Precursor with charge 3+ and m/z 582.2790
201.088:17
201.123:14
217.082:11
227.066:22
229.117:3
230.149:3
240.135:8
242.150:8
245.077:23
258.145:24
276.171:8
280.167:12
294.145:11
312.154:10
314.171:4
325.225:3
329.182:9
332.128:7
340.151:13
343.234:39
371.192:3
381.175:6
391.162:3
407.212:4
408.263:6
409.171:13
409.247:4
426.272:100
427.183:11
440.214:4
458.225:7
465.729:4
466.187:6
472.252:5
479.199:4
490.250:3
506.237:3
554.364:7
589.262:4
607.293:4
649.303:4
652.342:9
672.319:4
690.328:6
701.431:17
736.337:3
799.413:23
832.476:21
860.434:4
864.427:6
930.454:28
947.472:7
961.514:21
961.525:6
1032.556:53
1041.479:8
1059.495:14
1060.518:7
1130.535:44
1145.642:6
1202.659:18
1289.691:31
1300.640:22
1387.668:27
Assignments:
- 201.088: internal-AE
- 201.123: internal-LS
- 217.082: a2+
- 227.066: b2-H2O+
- 229.117: internal-DL
- 240.135: internal-LSG-H2O
- 242.150: internal-GIA
- 245.077: b2+
- 258.145: internal-LSG
- 276.171: internal-FK
- 314.171: internal-IAE
- 325.225: y3-H2O+
- 329.182: internal-SGIA
- 332.128: internal-AEM
- 340.151: b3-H2O+
- 343.234: y3+
- 371.192: internal-GIAE
- 407.212: internal-MFK
- 426.272: y4-H3PO4+
- 427.183: b4-H2O+
- 465.729: y7++
- 479.199: internal-AEMF
- 506.237: y4-H2O+
- 554.364: y5-H3PO4+
- 652.342: y5+
- 701.431: y6-H3PO4+
- 799.413: y6+
- 832.476: y7-H3PO4+
- 930.454: y7+
- 961.514: y8-H3PO4+
- 1032.556: y9-H3PO4+
- 1041.479: y8-H2O+
- 1059.495: y8+
- 1130.535: y9+
- 1145.642: y10-H3PO4+
- 1202.659: y11-H3PO4+
- 1289.691: y12-H3PO4+
- 1300.640: y11+
- 1387.668: y12+
Likeliest peptide: EDLSGIAEMFKT[+79.9663]PVK
Probability correct: 99%
Lower-ranked matches: none found
Modifications: phosphorylation on T12 | Chemical formula: C74H122N17O27PS | Calculated mass: 1743.8154 Da | Mass error: -0.2 ppm | Bond coverage: 9 of 14 | Taxon: Homo sapiens | Precursor neutral mass: 1743.815 Da

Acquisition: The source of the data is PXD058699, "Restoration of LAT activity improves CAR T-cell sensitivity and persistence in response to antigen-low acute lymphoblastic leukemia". This sample is of Homo sapiens origin. The protease used was trypsin. Data were collected on Q Exactive HF-X. The peak lists were processed by MaxQuant, which moves fragments of known charge to their 1+ m/z.